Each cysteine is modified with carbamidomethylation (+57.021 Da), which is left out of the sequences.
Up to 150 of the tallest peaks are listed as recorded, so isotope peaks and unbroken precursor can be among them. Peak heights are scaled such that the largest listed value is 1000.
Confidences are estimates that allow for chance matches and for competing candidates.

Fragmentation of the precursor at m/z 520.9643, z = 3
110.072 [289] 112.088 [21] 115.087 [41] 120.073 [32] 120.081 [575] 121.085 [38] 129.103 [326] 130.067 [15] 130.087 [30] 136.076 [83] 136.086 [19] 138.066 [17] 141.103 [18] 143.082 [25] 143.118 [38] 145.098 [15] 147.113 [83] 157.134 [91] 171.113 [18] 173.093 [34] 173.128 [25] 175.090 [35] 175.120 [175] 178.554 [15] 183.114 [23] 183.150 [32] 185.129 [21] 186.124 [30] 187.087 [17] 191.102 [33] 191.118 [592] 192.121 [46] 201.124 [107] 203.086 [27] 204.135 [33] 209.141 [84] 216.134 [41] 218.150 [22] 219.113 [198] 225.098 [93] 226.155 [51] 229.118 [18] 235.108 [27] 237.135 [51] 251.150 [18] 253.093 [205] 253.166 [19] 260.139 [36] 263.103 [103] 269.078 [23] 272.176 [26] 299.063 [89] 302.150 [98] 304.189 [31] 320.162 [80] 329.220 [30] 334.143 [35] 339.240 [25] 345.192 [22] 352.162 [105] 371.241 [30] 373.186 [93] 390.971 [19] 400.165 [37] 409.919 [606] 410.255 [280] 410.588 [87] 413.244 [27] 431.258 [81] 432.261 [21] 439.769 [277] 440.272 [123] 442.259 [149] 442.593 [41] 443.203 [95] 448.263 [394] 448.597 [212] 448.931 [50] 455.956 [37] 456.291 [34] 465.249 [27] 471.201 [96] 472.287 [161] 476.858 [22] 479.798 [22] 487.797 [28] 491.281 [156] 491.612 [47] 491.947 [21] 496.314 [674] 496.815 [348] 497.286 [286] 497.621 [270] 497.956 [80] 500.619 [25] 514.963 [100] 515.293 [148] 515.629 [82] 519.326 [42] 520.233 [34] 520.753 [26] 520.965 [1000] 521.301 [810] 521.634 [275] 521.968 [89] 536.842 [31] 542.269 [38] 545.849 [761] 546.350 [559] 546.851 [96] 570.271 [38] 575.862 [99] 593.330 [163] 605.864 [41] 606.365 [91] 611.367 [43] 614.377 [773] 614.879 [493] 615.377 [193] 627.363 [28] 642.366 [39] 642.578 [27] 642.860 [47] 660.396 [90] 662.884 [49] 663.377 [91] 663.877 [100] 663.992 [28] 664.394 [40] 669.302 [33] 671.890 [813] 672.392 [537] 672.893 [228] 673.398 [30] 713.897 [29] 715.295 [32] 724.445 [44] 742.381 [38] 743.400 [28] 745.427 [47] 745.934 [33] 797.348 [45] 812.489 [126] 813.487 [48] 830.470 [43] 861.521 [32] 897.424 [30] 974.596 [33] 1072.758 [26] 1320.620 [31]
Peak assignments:
y1 175.120
y4 472.287
y6^2 371.241
y7^2 439.769
y8^2 496.314
y9^2 545.849
y10^2 614.377
y10^3 409.919
y11^2 671.890
y11^3 448.263
y12^2 745.427
y12^3 497.286
b2 219.113
b3 334.143
b4 471.201
b5 570.271
y5-17 611.367
y6-17 724.445
y7-17^2 431.258
y8-17 974.596
y8-17^2 487.797
y9-18^2 536.842
y10-17^2 605.864
y11-18^2 662.884
y11-17^2 663.377
a2 191.118
a4 443.203
prec-18^3 514.963
prec-17^3 515.293
prec^3 520.965
internal LS-28 173.128
internal LS-18 183.114
internal LS 201.124
internal HV-28 209.141
internal DH-28 225.098
internal FD-28 235.108
internal HV 237.135
internal LH 251.150
internal DH 253.093
internal FD 263.103
internal DHV 352.162
internal FDH 400.165
internal DHVL 465.249
immonium H 110.072
immonium R-17 112.088
immonium F 120.081
immonium F iso1 121.085
a2 iso1 192.121
y10^3 iso1 410.255
y10^3 iso2 410.588
y7^2 iso1 440.272
y11^3 iso1 448.597
y11^3 iso2 448.931
y8^2 iso1 496.815
y12^3 iso1 497.621
y12^3 iso2 497.956
prec-17^3 iso1 515.629
prec^3 iso1 521.301
prec^3 iso2 521.634
prec^3 iso3 521.968
y9^2 iso1 546.350
y9^2 iso2 546.851
y10^2 iso1 614.879
y10^2 iso2 615.377
y11-17^2 iso1 663.877
y11^2 iso1 672.392
y11^2 iso2 672.893
y11^2 iso3 673.398
y12^2 iso1 745.934
Candidates, best first: {"AFDHVLHLRPLSR": "secure, 99%"}
Modified residues: none
Elemental formula: C71H113N23O17
Theoretical neutral mass: 1559.8685 Da
Error: +1.7 ppm
Intensity explained: 79%
Bonds covered: 9 of 12
Source protein: Nucleolar protein 6 (NOL6, Q9H6R4)
Taxon: Homo sapiens
Order not fixed by the main ion series: L8-R9, P10-S12

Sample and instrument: The sample derives from Homo sapiens. Digest: trypsin. Method used for fragmentation: HCD.